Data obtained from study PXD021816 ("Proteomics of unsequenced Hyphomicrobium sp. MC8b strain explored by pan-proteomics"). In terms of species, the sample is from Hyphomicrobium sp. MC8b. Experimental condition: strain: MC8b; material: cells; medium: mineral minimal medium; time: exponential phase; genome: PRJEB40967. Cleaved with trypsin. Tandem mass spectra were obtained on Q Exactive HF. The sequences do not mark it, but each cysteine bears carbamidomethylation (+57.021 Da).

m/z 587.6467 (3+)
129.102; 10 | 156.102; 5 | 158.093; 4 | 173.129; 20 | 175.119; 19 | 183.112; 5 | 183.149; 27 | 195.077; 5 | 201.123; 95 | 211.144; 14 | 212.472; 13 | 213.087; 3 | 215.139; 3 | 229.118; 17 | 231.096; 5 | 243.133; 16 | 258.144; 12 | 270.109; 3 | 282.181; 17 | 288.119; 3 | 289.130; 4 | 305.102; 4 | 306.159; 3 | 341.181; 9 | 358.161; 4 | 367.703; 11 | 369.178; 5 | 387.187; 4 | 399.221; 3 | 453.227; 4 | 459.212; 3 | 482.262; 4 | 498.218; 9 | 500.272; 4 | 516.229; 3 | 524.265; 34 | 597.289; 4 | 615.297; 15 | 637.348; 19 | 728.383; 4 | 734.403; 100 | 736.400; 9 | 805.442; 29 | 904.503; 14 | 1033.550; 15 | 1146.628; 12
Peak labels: y(1) +R 175.119, y(2) +M 306.159, y(3) +F 453.227, y(4) +A 524.265, y(5) +L 637.348, y(6) +P 734.403, y(6) 2+ 367.703, y(7) +A 805.442, y(8) +V 904.503, y(9) +E 1033.550, y(10) +I 1146.628, b(2) +DI 229.118, b(3) +E 358.161, b(4) +T 459.212, b(5) +G 516.229, b(6) +V 615.297, b(7) +I 728.383, y(1)-NH3 158.093, y(2)-NH3 289.130, b(5)-H2O 498.218, b(6)-H2O 597.289, a(2) 201.123, internal PL-CO 183.149, internal PL 211.144, internal ET-H2O 213.087, internal IE-CO 215.139, internal ET 231.096, internal IE 243.133, internal TGV 258.144, internal ETG-H2O 270.109, internal APL 282.181, internal ETG 288.119, internal ETGV 387.187, internal GVIE 399.221
Candidate: DIETGVIEVAPLAFMR (prob. 99%)
Mods: none; Precursor error: +0.2 ppm; Matched intensity: 85%; Bond coverage: 14 of 15; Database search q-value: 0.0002; Measured neutral mass: 1759.918 Da; Stretches of unproven order: D1-I2